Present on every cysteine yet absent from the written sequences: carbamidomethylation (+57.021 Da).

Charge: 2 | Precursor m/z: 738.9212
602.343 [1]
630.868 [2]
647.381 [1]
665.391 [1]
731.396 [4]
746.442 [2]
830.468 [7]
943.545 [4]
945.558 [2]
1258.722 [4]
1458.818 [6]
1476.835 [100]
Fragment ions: 602.343 [y5+], 731.396 [y6+], 830.468 [y7+], 943.545 [y8+], 1258.722 [y10+], 665.391 [y11++], 647.381 [b5+], 746.442 [b6+], 1476.835 [prec+]
Possible identities:
- FATK(hib)LVEEKPTK [0.85]
- anything else [0.15]
Mods: hydroxyisobutyrylation on K4
Molecular formula: C68H113N15O21
Bond coverage: 6 of 11
Protein's organism: Mus musculus
Order not shown by the fragments: T3-K4, E8-K12

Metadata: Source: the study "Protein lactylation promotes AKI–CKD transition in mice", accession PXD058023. The biological source of the sample is Mus musculus. Kidney tissue ground in liquid nitrogen and lysed in 8 M urea with deacetylase inhibitors (NAM, TSA). Proteins reduced with DTT, alkylated with iodoacetamide and digested with trypsin. Lactyl-lysine peptides enriched, analysed by LC-MS/MS on a timsTOF Pro. Experimental condition: material: kidney. Digested with trypsin. These spectra were measured on timsTOF Pro. The software merged each recognised isotope cluster into one peak at charge 1.